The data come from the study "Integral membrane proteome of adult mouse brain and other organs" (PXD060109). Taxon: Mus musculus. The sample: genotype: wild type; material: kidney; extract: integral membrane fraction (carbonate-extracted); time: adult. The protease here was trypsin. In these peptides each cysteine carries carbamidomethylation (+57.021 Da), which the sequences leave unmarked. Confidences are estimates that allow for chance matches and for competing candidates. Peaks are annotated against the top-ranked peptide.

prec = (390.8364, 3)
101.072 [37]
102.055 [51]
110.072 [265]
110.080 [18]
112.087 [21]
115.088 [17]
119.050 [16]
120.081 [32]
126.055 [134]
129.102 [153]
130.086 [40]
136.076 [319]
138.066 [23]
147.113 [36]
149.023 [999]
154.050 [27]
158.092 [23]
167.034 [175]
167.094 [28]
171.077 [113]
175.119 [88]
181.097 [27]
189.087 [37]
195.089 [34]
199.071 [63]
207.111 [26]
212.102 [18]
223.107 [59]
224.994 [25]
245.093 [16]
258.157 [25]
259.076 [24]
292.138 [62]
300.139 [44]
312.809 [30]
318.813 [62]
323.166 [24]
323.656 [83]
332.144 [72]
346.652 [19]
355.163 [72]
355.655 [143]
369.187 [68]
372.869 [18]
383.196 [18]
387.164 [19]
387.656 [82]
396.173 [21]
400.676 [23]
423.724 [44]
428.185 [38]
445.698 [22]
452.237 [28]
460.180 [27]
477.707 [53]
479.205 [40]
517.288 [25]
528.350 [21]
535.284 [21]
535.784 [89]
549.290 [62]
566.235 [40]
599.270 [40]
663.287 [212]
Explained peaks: 175.119 = y1 | 479.205 = y4 | 566.235 = y5 | 663.287 = y6 | 332.144 = y6^2+ | 400.676 = y7^2+ | 477.707 = y9^2+ | 318.813 = y9^3+ | 346.652 = b7^2+ | 158.092 = y1-17 | 199.071 = b2-18 | 102.055 = a1 | 189.087 = a2 | 292.138 = internal PGH | 110.072 = imm. H | 112.087 = imm. R-17
Leading candidate: ESPGHPSCSGR [0.99]
Modifications: only the fixed ones; Calculated monoisotopic mass: 1169.4884 Da; Error: -0.9 ppm; Explained intensity: 25%; Cleavages seen: 6 of 10; Protein: Integrin beta-6 (Itgb6, Q9Z0T9); Organism: Mus musculus; Order taken from the database: E1-S2, P3-G4, C8-G10